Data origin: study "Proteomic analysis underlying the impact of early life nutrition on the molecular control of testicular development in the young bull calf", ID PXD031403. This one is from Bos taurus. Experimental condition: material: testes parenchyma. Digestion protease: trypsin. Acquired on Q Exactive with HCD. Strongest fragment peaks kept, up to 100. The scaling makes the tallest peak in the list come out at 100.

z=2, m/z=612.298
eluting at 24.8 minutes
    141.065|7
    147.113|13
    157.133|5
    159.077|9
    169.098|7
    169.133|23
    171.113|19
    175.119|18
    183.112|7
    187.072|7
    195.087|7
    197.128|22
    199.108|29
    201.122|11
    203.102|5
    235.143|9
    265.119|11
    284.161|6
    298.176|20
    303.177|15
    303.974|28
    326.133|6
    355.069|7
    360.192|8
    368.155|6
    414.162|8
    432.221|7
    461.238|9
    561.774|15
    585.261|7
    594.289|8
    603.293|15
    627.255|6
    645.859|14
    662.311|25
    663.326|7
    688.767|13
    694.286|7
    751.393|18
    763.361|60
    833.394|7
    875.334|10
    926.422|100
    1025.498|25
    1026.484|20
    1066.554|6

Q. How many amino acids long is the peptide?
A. Residue count: 10.

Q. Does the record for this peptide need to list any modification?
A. No modification to report.

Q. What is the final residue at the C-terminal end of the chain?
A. Arginine, written R.

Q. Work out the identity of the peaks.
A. PV-CO internal = 169.133 | a2 = 171.113 | y1 = 175.119 | PV internal = 197.128 | b2 = 199.108 | TT internal = 203.102 | YT internal = 265.119 | b3 = 298.176 | y2 = 303.177 | PVY internal = 360.192 | y3 = 432.221 | b4 = 461.238 | y9 2+ = 561.774 | parent-H2O 2+ = 603.293 | y5 = 662.311 | y6 = 763.361 | y7 = 926.422 | y8 = 1025.498

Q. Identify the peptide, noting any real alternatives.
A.
1. TPVYTTEEQR (0.99)